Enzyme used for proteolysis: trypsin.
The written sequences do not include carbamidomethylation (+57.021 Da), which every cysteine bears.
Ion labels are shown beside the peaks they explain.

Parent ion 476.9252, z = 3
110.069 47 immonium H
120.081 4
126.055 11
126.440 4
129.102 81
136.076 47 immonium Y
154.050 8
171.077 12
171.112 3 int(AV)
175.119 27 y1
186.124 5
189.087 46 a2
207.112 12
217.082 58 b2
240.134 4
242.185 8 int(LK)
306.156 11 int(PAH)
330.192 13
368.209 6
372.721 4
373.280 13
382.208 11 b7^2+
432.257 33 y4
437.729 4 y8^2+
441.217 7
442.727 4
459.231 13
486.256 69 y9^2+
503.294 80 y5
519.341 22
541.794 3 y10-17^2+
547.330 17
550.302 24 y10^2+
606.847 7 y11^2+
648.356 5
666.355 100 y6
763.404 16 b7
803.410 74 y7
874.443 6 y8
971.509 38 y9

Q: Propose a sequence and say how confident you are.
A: SELKPAHYASAVR, very strong

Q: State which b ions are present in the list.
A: b2 and b7.

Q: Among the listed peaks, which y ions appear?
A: y1, y4, y5, y6, y7, y8, y9, y10 and y11.

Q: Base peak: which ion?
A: Peak m/z 666.355 -> y6: the last 6 residues (YASAVR), charge 1+.

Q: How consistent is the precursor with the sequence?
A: Using the theoretical m/z of 476.9246, one obtains an error of +1.2 ppm.